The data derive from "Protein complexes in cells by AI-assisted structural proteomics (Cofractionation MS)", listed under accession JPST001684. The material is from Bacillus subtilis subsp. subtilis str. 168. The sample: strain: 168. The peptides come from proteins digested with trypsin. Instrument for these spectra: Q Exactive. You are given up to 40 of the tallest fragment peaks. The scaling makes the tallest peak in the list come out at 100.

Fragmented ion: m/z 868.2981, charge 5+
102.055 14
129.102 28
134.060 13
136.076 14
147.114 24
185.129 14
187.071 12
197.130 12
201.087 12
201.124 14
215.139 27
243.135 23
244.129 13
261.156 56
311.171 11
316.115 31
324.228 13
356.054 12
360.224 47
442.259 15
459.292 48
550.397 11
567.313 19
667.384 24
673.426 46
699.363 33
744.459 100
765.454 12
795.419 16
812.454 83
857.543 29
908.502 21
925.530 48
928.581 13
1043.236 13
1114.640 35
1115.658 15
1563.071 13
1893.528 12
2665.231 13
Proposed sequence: ITNIQEILPVLEQVVQQGKPLLLIAEDVEGEALATLVVNK
Confidence in the match: strong, 90%
Other candidates: -
Mods: none
Theoretical neutral mass: 4336.4509 Da
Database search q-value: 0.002
Measured neutral mass: 4336.454 Da
Order taken from the database: I1-T2, N3-I4, Q5-E6, P9-E29, G30-E31, T35-L36
Fragment ions: [(102.055, "imm E"), (129.102, "y(1)-H2O"), (147.114, "y(1)"), (185.129, "int(IA)"), (187.071, "int(EG)"), (197.130, "b(2)-H2O"), (201.087, "int(AE)"), (215.139, "b(2)"), (243.135, "int(EI)"), (244.129, "y(2)-NH3"), (261.156, "y(2)"), (311.171, "b(3)-H2O"), (316.115, "int(AED)"), (324.228, "int(ILP)"), (360.224, "y(3)"), (442.259, "b(4)"), (459.292, "y(4)"), (550.397, "int(PLLLI)"), (567.313, "int(PVLEQ)"), (673.426, "y(6)"), (699.363, "b(6)"), (744.459, "y(7)"), (795.419, "b(7)-NH3"), (812.454, "b(7)"), (857.543, "y(8)"), (908.502, "b(8)-NH3"), (925.530, "b(8)"), (928.581, "y(9)"), (1114.640, "y(11)"), (1115.658, "y(11) 13C")]